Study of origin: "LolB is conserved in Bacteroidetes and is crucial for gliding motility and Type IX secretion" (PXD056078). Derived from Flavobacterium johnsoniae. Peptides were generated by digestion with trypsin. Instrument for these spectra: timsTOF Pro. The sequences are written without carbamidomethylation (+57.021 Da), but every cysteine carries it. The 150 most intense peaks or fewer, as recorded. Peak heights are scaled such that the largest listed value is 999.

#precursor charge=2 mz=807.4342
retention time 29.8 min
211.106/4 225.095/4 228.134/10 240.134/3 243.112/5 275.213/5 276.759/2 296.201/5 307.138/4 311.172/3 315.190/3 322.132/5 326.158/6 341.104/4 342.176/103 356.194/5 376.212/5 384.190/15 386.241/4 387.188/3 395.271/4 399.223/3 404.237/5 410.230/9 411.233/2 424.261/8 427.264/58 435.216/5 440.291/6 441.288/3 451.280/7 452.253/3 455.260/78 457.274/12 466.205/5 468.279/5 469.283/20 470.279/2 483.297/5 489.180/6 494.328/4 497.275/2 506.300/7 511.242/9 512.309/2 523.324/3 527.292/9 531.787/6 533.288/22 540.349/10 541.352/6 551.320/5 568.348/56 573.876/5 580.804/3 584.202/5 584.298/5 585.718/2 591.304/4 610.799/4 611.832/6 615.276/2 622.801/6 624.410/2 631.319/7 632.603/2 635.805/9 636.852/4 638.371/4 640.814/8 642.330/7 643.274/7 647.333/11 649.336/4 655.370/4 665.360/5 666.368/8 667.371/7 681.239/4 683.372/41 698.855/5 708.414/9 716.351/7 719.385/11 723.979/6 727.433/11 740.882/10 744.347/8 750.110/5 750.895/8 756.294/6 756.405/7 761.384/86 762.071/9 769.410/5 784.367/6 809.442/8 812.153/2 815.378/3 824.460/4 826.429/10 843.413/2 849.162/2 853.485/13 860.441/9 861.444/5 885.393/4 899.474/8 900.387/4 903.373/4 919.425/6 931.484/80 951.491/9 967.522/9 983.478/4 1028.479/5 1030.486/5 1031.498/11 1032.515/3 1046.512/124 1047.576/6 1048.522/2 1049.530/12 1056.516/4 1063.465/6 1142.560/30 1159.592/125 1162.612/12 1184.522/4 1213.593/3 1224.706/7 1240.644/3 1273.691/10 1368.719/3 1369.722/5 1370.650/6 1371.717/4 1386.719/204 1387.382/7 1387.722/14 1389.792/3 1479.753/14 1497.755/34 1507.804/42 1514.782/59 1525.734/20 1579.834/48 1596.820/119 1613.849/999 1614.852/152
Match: VQNLLDAVNNEEKK (confidence 99%)
Mods: none
Molecular formula: C68H116N20O25
Calculated monoisotopic mass: 1612.8420 Da
Precursor mass error: +7.3 ppm
Matched intensity: 73%
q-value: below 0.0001
Assignments: b2-NH3 211.106; b2 228.134; b3 342.176; int(QNL) 356.194; y3-H2O 386.241; int(EEK) 387.188; int(LDAV) 399.223; a4 427.264; b4 455.260; y4 533.288; a5 540.349; a5 isotope 541.352; b5-NH3 551.320; b5 568.348; y11²⁺ 636.852; y5 647.333; b6-H2O 665.360; b6 683.372; y6-NH3 744.347; y6 761.384; y7-NH3 843.413; b8 853.485; y7 860.441; y7 isotope 861.444; y8 931.484; b9 967.522; y9 1046.512; y10-NH3 1142.560; y10 1159.592; y12-H2O 1368.719; y12-H2O isotope 1369.722; y12 1386.719; y12 isotope 1387.722; y13-NH3 1497.755; y13 1514.782; precursor 1613.849; precursor isotope 1614.852